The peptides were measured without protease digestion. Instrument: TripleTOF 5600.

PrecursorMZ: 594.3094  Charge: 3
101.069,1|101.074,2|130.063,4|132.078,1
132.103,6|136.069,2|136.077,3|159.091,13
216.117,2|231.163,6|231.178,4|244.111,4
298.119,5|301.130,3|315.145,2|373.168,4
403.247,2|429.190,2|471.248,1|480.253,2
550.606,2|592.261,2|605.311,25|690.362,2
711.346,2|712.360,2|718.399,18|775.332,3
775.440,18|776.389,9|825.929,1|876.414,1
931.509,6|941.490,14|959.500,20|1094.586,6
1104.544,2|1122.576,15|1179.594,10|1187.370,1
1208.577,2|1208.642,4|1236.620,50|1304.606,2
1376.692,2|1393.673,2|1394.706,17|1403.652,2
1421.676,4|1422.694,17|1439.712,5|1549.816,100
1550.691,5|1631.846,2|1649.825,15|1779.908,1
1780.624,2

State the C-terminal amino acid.
Leucine or isoleucine (L/I).

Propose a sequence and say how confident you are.
FVRSDLGPSYGGWQVL (99%)

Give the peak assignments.
| m/z | ion |
|---|---|
| 132.103 | y1 |
| 231.178 | y2 |
| 403.247 | b3 |
| 605.311 | b5 |
| 718.399 | b6 |
| 775.440 | b7 |
| 959.500 | b9 |
| 480.253 | b9^2 |
| 1122.576 | b10 |
| 1179.594 | b11 |
| 1236.620 | b12 |
| 1422.694 | b13 |
| 1649.825 | b15 |
| 941.490 | b9-H2O |
| 471.248 | b9-H2O^2 |
| 1104.544 | b10-H2O |
| 1631.846 | b15-H2O |
| 931.509 | a9 |
| 1094.586 | a10 |
| 1394.706 | a13 |
| 216.117 | int(GW-CO) |
| 244.111 | int(GW) |
| 301.130 | int(GGW) |
| 315.145 | int(WQ) |
| 429.190 | int(GGWQ) |
| 101.074 | Imm-Q |
| 136.077 | Imm-Y |
| 159.091 | Imm-W |

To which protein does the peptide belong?
Protein-glutamine gamma-glutamyltransferase E (TGM3, Q08188), residues 338 to 353.

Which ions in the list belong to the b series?
b3, b5, b6, b7, b9, b10, b11, b12, b13 and b15.

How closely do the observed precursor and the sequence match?
Since the calculated m/z is 594.3054, the error works out to +6.7 ppm.